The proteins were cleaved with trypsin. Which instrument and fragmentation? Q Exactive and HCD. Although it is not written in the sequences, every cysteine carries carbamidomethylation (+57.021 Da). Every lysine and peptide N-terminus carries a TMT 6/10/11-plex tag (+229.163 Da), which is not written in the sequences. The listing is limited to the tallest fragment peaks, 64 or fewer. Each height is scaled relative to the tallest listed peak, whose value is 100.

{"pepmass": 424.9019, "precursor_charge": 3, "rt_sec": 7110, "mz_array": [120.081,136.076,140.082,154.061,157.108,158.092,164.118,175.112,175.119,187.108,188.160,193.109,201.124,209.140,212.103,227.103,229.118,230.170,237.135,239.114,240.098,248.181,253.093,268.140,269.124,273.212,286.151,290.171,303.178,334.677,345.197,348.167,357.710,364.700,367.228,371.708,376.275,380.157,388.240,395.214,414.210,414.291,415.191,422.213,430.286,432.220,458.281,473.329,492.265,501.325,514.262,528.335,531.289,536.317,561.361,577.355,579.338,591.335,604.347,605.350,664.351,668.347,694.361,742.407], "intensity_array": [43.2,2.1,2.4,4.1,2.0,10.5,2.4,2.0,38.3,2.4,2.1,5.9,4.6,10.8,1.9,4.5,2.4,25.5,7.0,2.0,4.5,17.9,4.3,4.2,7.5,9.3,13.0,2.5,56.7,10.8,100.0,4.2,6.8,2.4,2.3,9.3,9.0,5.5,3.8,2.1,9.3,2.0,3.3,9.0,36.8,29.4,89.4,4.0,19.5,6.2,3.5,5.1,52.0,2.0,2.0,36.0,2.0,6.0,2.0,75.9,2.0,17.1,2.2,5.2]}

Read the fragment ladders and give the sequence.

The 3+ precursor ion, m/z 424.9019, has neutral mass 1271.684 Da.

Series: y; read from: C-terminus; start: water plus a proton (19.018):
y1 175.119: +156.101 = R
y2 303.178: +128.059 = Q
y3 432.220: +129.042 = E
y4 531.289: +99.069 = V
y5 668.347: +137.058 = H
From: last y ion; to: whole peptide (MH+); difference: 604.34 = a stretch of undetermined residues

b series read N-terminus first; origin at a proton (1.007):
b1 345.197: +344.190 = D with the terminal +229.16
b2 458.281: +113.084 = L/I
b3 605.350: +147.069 = F
b4 742.407: +137.057 = H

The matched peptide is DLFHVEQR, calculated mass 1271.683 Da. The ladders do not distinguish L from I.

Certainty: secure
Peak annotations: [(345.20, "b1"), (458.28, "b2"), (605.35, "b3"), (303.18, "y2"), (531.29, "y4"), (120.08, "imm. F"), (175.12, "y1"), (430.29, "a2"), (577.36, "a3"), (432.22, "y3"), (230.17, "tag ion"), (668.35, "y5"), (286.15, "y2-NH3"), (209.14, "int. HV-CO"), (334.68, "y5++"), (158.09, "y1-NH3"), (371.71, "b4++"), (414.21, "y3-H2O"), (237.14, "int. HV"), (742.41, "b4"), (201.12, "int. VE-CO"), (514.26, "y4-NH3"), (415.19, "y3-NH3"), (229.12, "int. VE"), (157.11, "y1-H2O")]